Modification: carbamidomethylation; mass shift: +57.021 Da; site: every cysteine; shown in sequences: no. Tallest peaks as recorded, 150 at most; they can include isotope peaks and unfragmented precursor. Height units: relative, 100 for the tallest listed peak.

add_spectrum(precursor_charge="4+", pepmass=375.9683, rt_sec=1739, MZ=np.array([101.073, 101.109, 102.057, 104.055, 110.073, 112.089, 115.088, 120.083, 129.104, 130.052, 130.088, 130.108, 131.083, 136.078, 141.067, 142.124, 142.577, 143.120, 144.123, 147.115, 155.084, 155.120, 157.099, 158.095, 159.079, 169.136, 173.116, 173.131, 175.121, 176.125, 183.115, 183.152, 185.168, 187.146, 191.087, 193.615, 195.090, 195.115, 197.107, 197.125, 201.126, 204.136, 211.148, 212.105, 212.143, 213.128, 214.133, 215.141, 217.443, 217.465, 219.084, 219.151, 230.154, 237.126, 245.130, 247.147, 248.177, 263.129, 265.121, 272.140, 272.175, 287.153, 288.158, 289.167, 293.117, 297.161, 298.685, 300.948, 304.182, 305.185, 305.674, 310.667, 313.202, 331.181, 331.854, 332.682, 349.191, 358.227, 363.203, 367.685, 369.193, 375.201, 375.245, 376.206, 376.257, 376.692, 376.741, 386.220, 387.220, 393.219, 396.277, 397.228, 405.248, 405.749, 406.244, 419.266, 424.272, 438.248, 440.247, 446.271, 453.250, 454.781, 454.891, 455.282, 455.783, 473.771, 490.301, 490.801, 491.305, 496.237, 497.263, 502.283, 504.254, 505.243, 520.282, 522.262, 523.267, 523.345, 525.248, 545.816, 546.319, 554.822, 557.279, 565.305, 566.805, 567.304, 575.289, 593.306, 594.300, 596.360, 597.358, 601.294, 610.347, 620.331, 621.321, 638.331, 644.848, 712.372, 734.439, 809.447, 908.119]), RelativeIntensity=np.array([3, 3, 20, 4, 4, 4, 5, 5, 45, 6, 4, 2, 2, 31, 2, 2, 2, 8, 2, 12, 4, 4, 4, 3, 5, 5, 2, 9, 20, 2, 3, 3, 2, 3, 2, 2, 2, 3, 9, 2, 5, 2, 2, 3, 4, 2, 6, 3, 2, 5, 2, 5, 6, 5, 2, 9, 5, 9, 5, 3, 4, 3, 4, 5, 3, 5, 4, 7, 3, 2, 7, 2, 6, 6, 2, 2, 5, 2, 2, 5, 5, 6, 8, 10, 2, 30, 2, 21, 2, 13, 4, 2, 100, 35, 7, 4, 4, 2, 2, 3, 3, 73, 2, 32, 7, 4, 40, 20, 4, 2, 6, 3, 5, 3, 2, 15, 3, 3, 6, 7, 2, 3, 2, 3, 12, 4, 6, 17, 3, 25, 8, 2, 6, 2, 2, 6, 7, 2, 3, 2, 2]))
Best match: KTYEAVGRPLPNR (99%)
Molecular formula: C66H109N21O19 | Precursor error: +15.4 ppm | From protein: Dihydrofolate reductase (dfrA, A0A1D2KV79)
Annotation: y1 (175.121) | y2 (289.167) | y3 (386.220) | y3(2+) (193.615) | y5 (596.360) | y5(2+) (298.685) | y7(2+) (405.248) | y8(2+) (454.781) | y9(2+) (490.301) | y10(2+) (554.822) | b2 (230.154) | b3 (393.219) | b4 (522.262) | b5 (593.306) | b8(2+) (453.250) | y1-NH3 (158.095) | y2-NH3 (272.140) | y3-NH3 (369.193) | y8-NH3(2+) (446.271) | y10-H2O(2+) (545.816) | b2-H2O (212.143) | b2-NH3 (213.128) | b4-H2O (504.254) | b5-H2O (575.289) | a1 (101.109) | a5 (565.305) | int VG-CO (129.104) | int VG (157.099) | int PL-CO (183.152) | int PL (211.148) | int PN (212.105) | int GR (214.133) | int TY-CO (237.126) | int TY (265.121) | int YE (293.117) | int VGR (313.202) | int GRPL (424.272) | imm(E) (102.057) | imm(R-NH3) (112.089) | imm(Y) (136.078) | int VG-CO isotope (130.108) | y1 isotope (176.125) | y3 isotope (387.220) | y7(2+) isotope (405.749) | y8(2+) isotope (455.282) | y8(2+) 2nd isotope (455.783) | y9(2+) isotope (490.801) | y9(2+) 2nd isotope (491.305) | b4 isotope (523.267) | y10-H2O(2+) isotope (546.319) | y5 isotope (597.358)

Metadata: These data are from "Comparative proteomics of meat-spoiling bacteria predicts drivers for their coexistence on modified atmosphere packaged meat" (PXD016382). Sample details: material: bacterial cells; medium: meat simulation medium; time: exponential growth phase. Protease: trypsin. The measurements used Q Exactive HF-X as the mass spectrometer and HCD for fragmentation.